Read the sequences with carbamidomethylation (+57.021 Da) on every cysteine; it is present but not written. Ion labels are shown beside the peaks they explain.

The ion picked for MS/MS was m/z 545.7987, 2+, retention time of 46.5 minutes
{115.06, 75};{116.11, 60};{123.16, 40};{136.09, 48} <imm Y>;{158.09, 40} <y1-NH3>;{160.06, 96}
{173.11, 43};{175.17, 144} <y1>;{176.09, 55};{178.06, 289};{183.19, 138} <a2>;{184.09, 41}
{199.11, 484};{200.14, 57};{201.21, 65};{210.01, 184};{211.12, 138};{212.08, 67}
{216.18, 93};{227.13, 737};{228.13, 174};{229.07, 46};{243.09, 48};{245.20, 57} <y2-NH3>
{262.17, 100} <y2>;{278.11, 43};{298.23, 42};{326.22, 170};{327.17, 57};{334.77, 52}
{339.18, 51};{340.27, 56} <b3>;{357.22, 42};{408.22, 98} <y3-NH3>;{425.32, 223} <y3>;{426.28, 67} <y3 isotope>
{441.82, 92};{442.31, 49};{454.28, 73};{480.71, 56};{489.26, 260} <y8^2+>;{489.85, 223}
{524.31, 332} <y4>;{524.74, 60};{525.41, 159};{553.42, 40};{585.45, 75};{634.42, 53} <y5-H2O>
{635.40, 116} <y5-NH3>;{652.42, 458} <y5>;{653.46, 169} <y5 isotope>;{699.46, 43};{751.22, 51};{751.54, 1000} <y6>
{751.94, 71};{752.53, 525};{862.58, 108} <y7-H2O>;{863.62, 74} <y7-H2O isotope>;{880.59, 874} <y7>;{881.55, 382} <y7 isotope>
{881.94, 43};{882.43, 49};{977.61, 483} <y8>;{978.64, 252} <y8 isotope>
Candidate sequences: {"IPEVQVYSR": "very high"}
Theoretical neutral mass: 1089.5819 Da
Precursor neutral mass: 1089.583 Da
Order not fixed by the main ion series: none

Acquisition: The digestion used trypsin. The fragments were produced by HCD. Fragment tolerance: 0.5 m/z.